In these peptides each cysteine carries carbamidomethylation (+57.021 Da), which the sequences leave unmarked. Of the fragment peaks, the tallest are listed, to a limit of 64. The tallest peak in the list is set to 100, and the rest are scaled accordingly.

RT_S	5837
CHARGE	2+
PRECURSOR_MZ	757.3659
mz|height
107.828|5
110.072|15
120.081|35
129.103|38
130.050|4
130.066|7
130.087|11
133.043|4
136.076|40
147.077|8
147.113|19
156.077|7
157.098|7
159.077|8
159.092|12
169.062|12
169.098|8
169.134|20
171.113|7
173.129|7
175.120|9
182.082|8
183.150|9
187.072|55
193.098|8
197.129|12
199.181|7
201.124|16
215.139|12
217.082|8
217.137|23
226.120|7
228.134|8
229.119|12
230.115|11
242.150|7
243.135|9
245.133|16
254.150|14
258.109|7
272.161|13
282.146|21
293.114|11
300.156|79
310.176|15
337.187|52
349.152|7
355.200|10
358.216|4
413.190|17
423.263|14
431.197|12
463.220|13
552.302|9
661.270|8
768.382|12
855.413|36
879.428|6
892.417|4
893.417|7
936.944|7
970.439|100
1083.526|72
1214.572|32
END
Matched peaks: 147.113 -> y1 | 310.176 -> y2 | 423.263 -> y3 | 552.302 -> y4 | 768.382 -> y6 | 855.413 -> y7 | 970.439 -> y8 | 1083.526 -> y9 | 1214.572 -> y10 | 187.072 -> b2 | 300.156 -> b3 | 431.197 -> b4 | 129.103 -> y1-H2O | 130.087 -> y1-NH3 | 169.062 -> b2-H2O | 282.146 -> b3-H2O | 413.190 -> b4-H2O | 159.077 -> a2 | 272.161 -> a3 | 171.113 -> int. GL | 201.124 -> int. LD-CO | 215.139 -> int. EL-CO | 217.082 -> int. SE | 217.137 -> int. LM-CO | 229.119 -> int. LD | 243.135 -> int. EL | 245.133 -> int. LM | 358.216 -> int. LML | 136.076 -> immonium Y
Shortlist:
1) EGLMLDSSEELYK - 99%
PTMs: none
Molecular formula: C65H104N14O25S
Theoretical neutral mass: 1512.7018 Da
Intensity explained: 66%
Backbone bonds with an ion: 10 of 12
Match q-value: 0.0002
Organism: Nematostella vectensis
Measured neutral mass: 1512.717 Da
Residues whose order the peaks leave open: E1-G2, S8-E9

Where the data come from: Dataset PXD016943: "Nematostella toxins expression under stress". The sample derives from Nematostella vectensis. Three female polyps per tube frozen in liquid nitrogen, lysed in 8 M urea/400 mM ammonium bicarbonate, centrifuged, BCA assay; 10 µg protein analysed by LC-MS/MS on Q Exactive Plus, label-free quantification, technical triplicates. Sample conditions: material: whole polyps (3 females pooled); strain: North Carolina population; treatment: control (20 °C, normal conditions). Proteins were proteolysed with trypsin. The experiment used HCD for fragmentation.